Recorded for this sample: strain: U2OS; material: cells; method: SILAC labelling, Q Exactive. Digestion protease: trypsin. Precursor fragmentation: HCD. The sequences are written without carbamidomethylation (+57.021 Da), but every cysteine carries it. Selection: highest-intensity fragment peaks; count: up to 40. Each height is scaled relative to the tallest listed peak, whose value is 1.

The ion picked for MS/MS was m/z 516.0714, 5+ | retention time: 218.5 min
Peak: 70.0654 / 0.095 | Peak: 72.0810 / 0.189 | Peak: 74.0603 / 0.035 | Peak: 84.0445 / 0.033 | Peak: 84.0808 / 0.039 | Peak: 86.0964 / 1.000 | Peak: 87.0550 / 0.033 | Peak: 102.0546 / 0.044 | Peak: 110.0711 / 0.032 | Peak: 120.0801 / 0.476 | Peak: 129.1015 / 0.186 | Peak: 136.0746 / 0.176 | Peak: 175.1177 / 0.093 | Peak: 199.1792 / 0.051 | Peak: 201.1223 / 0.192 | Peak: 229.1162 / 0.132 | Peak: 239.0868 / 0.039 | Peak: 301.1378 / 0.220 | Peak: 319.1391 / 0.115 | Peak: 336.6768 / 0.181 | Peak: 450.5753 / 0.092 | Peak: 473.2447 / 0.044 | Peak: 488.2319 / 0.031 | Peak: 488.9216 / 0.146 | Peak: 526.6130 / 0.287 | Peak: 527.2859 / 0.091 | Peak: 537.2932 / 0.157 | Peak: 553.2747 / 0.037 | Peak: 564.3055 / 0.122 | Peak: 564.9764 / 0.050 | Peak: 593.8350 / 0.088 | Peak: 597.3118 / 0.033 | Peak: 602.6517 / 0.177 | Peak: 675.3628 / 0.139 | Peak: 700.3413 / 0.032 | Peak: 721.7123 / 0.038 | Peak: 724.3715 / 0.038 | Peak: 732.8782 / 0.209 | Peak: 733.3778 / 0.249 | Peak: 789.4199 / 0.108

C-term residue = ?
That is arginine (R).

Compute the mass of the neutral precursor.
2575.321 Da, the result of (m/z minus 1.00728) times 5.

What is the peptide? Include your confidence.
GGYKFFADLLDYIKALNRNSDR (0.99)

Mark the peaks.
84.08 → Imm-K-NH3
86.10 → Imm-L/I
87.06 → a2+
120.08 → Imm-F
136.07 → Imm-Y
175.12 → y1+
201.12 → internal DL-CO
229.12 → internal DL
450.58 → y11+++
473.24 → y8++
488.92 → y12+++
526.61 → y13+++
537.29 → y9++
553.27 → b5+
564.31 → y14+++
593.84 → y10++
602.65 → y15+++
675.36 → y11++
700.34 → b6+
724.37 → y18+++
732.88 → y12++
733.38 → y12++ M+1
789.42 → y13++

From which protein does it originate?
Hypoxanthine-guanine phosphoribosyltransferase (HPRT1, P00492), residues 70 to 91.

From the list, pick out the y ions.
y1, y8, y9, y10, y11, y12, y13, y14, y15 and y18.

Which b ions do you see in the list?
b5 and b6.